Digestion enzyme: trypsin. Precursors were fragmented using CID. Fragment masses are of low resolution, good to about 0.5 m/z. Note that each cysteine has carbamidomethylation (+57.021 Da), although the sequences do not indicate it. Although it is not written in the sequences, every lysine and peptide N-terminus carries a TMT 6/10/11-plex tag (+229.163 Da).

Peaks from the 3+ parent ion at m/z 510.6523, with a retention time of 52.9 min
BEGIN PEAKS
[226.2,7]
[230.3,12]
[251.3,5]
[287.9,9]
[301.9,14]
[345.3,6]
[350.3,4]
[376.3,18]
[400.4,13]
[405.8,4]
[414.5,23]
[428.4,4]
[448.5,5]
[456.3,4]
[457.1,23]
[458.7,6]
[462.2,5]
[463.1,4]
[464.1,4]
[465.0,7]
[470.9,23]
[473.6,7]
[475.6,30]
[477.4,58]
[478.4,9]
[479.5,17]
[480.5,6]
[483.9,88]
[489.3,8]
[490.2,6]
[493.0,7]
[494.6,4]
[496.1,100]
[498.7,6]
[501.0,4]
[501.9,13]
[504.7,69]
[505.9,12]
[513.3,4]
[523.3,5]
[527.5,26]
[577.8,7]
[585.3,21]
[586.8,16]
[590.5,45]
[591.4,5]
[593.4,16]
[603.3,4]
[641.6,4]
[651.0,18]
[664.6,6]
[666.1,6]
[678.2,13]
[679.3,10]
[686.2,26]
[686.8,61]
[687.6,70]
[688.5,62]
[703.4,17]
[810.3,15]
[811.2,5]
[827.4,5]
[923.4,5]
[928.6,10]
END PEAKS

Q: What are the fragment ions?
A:
y1: 376.3
y2: 477.4
y3: 590.5
y4: 703.4
y6: 928.6
y6++: 465.0
y8++: 593.4
b1: 345.3
b2++: 251.3
b3++: 301.9
b4++: 350.3
b5: 827.4
b5++: 414.5
b6++: 470.9
b7++: 527.5
b3-NH3: 585.3
prec-H2O+++: 504.7
y2 13C: 478.4
y3 13C: 591.4

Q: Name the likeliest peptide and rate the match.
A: DRTPQILTK
Assignment confidence: very high, 99%
Not ruled out: nothing close

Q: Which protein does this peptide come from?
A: Damage-control phosphatase ARMT1 (Armt1, A6H630), residues 23 to 31.

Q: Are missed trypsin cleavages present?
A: 1 found, after R2.